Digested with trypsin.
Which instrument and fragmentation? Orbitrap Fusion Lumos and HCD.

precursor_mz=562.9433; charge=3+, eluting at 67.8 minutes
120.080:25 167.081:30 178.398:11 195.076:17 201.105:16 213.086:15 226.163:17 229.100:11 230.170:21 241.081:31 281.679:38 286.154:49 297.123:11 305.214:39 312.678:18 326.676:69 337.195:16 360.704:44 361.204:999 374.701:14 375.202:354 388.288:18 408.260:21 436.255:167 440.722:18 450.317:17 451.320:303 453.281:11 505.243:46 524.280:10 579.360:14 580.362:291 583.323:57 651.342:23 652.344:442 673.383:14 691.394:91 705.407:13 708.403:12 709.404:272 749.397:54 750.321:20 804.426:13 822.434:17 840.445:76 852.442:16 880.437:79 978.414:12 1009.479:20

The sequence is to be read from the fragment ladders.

The precursor is at m/z 562.9433, its charge is 3+, and its neutral mass is 1685.808 Da.

The y ions, taken from the C-terminus, build up from water plus a proton (19.018):
y1 451.320: +432.302 = K(+304.21)
y2 580.362: +129.042 = E
y3 709.404: +129.042 = E
y4 840.445: +131.041 = M
Gap between the last y ion and the whole peptide (MH+): 846.37 = a gap, not read here

The b series goes from the N-terminus, and its starting value is a proton (1.007):
b1 436.255: +435.248 = M with the terminal +304.21
b2 583.323: +147.068 = F
b3 750.321: +166.998 = S(+79.97)
b5 978.414: +228.093 = possibly D + L/I, or E + V, or M + P, or N + N (order not shown)
End of the b ladder to MH+ - H2O: 690.39 = a gap, not read here

The complement of y 840.445 lies 97.06 from b 750.321: P

Answer: the peptide is (+304.21)-MFS(+79.97)PMEEK(+304.21), with calculated mass 1685.806 Da.

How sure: near certain, 99%
Peak identities:
- immonium F, 120.080
- internal-PM-CO, 201.105
- y1^2, 226.163
- internal-PM, 229.100
- y2-H2O^2, 281.679
- cleaved tag, 305.214
- a1, 408.260
- b1, 436.255
- y1, 451.320
- y2, 580.362
- b2, 583.323
- b3-H3PO4, 652.344
- y3-H2O, 691.394
- y3, 709.404
- b4-H3PO4, 749.397
- b3, 750.321
- y4-H2O, 822.434
- y4, 840.445
- b5-H3PO4, 880.437
- b5, 978.414
- b6-H3PO4, 1009.479